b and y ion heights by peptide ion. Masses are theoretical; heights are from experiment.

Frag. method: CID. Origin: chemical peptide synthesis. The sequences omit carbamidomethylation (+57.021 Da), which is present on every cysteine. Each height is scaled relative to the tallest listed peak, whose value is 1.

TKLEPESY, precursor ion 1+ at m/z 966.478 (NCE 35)
• mass_to_charge=343.234 rel=0.03 annotation=b3
• mass_to_charge=398.156 rel=0.02 annotation=y3
• mass_to_charge=472.277 rel=0.46 annotation=b4
• mass_to_charge=495.209 rel=1.00 annotation=y4
• mass_to_charge=569.329 rel=0.03 annotation=b5
• mass_to_charge=624.251 rel=0.08 annotation=y5
• mass_to_charge=698.372 rel=0.20 annotation=b6
• mass_to_charge=737.335 rel=0.06 annotation=y6
• mass_to_charge=785.404 rel=0.34 annotation=b7
• mass_to_charge=865.430 rel=0.02 annotation=y7

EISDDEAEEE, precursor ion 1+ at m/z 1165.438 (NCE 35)
• mass_to_charge=445.193 rel=0.03 annotation=b4
• mass_to_charge=560.220 rel=0.07 annotation=b5
• mass_to_charge=606.225 rel=0.04 annotation=y5
• mass_to_charge=689.262 rel=0.19 annotation=b6
• mass_to_charge=760.300 rel=0.25 annotation=b7
• mass_to_charge=836.279 rel=0.05 annotation=y7
• mass_to_charge=889.342 rel=0.60 annotation=b8
• mass_to_charge=923.311 rel=0.18 annotation=y8
• mass_to_charge=1018.385 rel=1.00 annotation=b9
• mass_to_charge=1036.395 rel=0.05 annotation=y9

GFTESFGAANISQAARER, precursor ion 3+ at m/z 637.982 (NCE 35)
• mass_to_charge=306.145 rel=0.07 annotation=b3
• mass_to_charge=435.187 rel=0.04 annotation=b4
• mass_to_charge=522.219 rel=0.07 annotation=b5
• mass_to_charge=522.781 rel=0.07 annotation=y9(2+)
• mass_to_charge=558.299 rel=0.18 annotation=y10(2+)
• mass_to_charge=593.818 rel=0.11 annotation=y11(2+)
• mass_to_charge=622.329 rel=0.71 annotation=y12(2+)
• mass_to_charge=669.288 rel=0.07 annotation=b6
• mass_to_charge=695.863 rel=0.43 annotation=y13(2+)
• mass_to_charge=739.379 rel=1.00 annotation=y14(2+)
• mass_to_charge=803.900 rel=0.46 annotation=y15(2+)
• mass_to_charge=804.892 rel=0.07 annotation=b16(2+)
• mass_to_charge=854.424 rel=0.89 annotation=y16(2+)

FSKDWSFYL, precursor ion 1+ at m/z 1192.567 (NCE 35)
• mass_to_charge=442.234 rel=0.01 annotation=y3
• mass_to_charge=478.230 rel=0.04 annotation=b4
• mass_to_charge=664.309 rel=0.17 annotation=b5
• mass_to_charge=715.345 rel=0.05 annotation=y5
• mass_to_charge=751.341 rel=0.10 annotation=b6
• mass_to_charge=898.409 rel=0.48 annotation=b7
• mass_to_charge=958.467 rel=0.14 annotation=y7
• mass_to_charge=1045.499 rel=0.03 annotation=y8
• mass_to_charge=1061.473 rel=1.00 annotation=b8

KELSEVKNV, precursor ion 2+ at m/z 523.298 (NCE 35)
• mass_to_charge=229.634 rel=0.01 annotation=b4(2+)
• mass_to_charge=232.129 rel=0.31 annotation=y2
• mass_to_charge=258.145 rel=0.06 annotation=b2
• mass_to_charge=343.690 rel=0.09 annotation=b6(2+)
• mass_to_charge=360.224 rel=0.21 annotation=y3
• mass_to_charge=371.229 rel=0.15 annotation=b3
• mass_to_charge=407.737 rel=0.06 annotation=b7(2+)
• mass_to_charge=458.261 rel=0.19 annotation=b4
• mass_to_charge=459.293 rel=0.35 annotation=y4
• mass_to_charge=464.759 rel=0.60 annotation=b8(2+)
• mass_to_charge=587.304 rel=0.27 annotation=b5
• mass_to_charge=588.335 rel=0.11 annotation=y5
• mass_to_charge=675.367 rel=0.18 annotation=y6
• mass_to_charge=686.372 rel=0.51 annotation=b6
• mass_to_charge=788.451 rel=0.34 annotation=y7
• mass_to_charge=814.467 rel=1.00 annotation=b7
• mass_to_charge=917.494 rel=0.40 annotation=y8

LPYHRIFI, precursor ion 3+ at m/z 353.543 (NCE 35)
• mass_to_charge=132.102 rel=0.02 annotation=y1
• mass_to_charge=211.144 rel=0.01 annotation=b2
• mass_to_charge=256.137 rel=0.01 annotation=b4(2+)
• mass_to_charge=274.681 rel=0.04 annotation=y4(2+)
• mass_to_charge=279.170 rel=0.02 annotation=y2
• mass_to_charge=334.187 rel=0.01 annotation=b5(2+)
• mass_to_charge=343.211 rel=0.01 annotation=y5(2+)
• mass_to_charge=390.729 rel=0.04 annotation=b6(2+)
• mass_to_charge=424.742 rel=0.06 annotation=y6(2+)
• mass_to_charge=464.264 rel=0.18 annotation=b7(2+)
• mass_to_charge=473.269 rel=1.00 annotation=y7(2+)
• mass_to_charge=548.355 rel=0.01 annotation=y4
• mass_to_charge=685.414 rel=0.01 annotation=y5

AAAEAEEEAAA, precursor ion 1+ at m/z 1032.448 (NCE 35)
• mass_to_charge=543.241 rel=0.03 annotation=b6
• mass_to_charge=672.284 rel=0.07 annotation=b7
• mass_to_charge=801.326 rel=0.17 annotation=b8
• mass_to_charge=872.363 rel=0.53 annotation=b9
• mass_to_charge=943.400 rel=1.00 annotation=b10

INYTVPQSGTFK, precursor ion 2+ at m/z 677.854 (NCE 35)
• mass_to_charge=228.134 rel=0.04 annotation=b2
• mass_to_charge=391.198 rel=0.04 annotation=b3
• mass_to_charge=492.245 rel=0.04 annotation=b4
• mass_to_charge=539.282 rel=0.02 annotation=y5
• mass_to_charge=564.290 rel=0.07 annotation=y10(2+)
• mass_to_charge=591.314 rel=0.27 annotation=b5
• mass_to_charge=621.312 rel=0.02 annotation=y11(2+)
• mass_to_charge=667.341 rel=0.02 annotation=y6
• mass_to_charge=764.394 rel=1.00 annotation=y7
• mass_to_charge=863.462 rel=0.13 annotation=y8
• mass_to_charge=903.457 rel=0.01 annotation=b8
• mass_to_charge=964.510 rel=0.14 annotation=y9
• mass_to_charge=1127.573 rel=0.12 annotation=y10
• mass_to_charge=1208.595 rel=0.02 annotation=b11

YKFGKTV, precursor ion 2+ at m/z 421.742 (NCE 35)
• mass_to_charge=219.134 rel=0.07 annotation=y2
• mass_to_charge=276.163 rel=0.02 annotation=y5(2+)
• mass_to_charge=292.166 rel=0.43 annotation=b2
• mass_to_charge=312.679 rel=0.02 annotation=b5(2+)
• mass_to_charge=340.211 rel=0.12 annotation=y6(2+)
• mass_to_charge=347.229 rel=0.04 annotation=y3
• mass_to_charge=363.203 rel=0.25 annotation=b6(2+)
• mass_to_charge=404.250 rel=0.38 annotation=y4
• mass_to_charge=439.234 rel=0.08 annotation=b3
• mass_to_charge=496.255 rel=0.01 annotation=b4
• mass_to_charge=551.319 rel=1.00 annotation=y5
• mass_to_charge=624.350 rel=0.19 annotation=b5
• mass_to_charge=679.414 rel=0.04 annotation=y6
• mass_to_charge=725.398 rel=0.06 annotation=b6